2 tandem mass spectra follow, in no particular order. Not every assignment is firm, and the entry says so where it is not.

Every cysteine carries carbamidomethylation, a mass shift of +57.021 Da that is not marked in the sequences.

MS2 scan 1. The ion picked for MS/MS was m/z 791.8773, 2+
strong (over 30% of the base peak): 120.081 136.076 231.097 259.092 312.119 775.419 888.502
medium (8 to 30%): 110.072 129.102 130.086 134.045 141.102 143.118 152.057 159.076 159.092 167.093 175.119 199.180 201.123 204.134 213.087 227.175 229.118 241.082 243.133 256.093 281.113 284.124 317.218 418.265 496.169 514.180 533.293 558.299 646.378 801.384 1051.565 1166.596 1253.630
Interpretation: not identified

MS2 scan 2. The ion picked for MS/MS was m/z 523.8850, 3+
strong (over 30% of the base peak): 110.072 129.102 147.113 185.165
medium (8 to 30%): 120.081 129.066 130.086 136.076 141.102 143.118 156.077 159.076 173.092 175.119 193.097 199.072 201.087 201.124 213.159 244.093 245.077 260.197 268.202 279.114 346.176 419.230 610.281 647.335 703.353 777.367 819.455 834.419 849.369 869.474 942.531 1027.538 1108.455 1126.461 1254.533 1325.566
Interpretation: EDAGAPVEDSQGQTK and a potassium ion in place of a proton (+37.956 Da), position not fixed by the fragments, uncertain
What each peak is: 147.113 y1, 1126.461 y10, 1254.533 y12, 1325.566 y13, 245.077 b2, 129.102 y1-H2O, 130.086 y1-NH3, 1108.455 y10-H2O

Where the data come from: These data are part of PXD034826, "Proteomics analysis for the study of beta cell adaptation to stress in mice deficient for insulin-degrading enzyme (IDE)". The sample originates from Mus musculus. Islets (~100 per mouse) lysed in RIPA, ethanol-precipitated, reduced/alkylated (TCEP/CAA), trypsin digested; nanoLC on 50 cm C18 column, 180 min gradient, Q Exactive Plus, top-10 data-dependent HCD, triplicate injections. Cleaved with trypsin. Where isotope peaks gave a fragment's charge, it was converted to its singly charged m/z.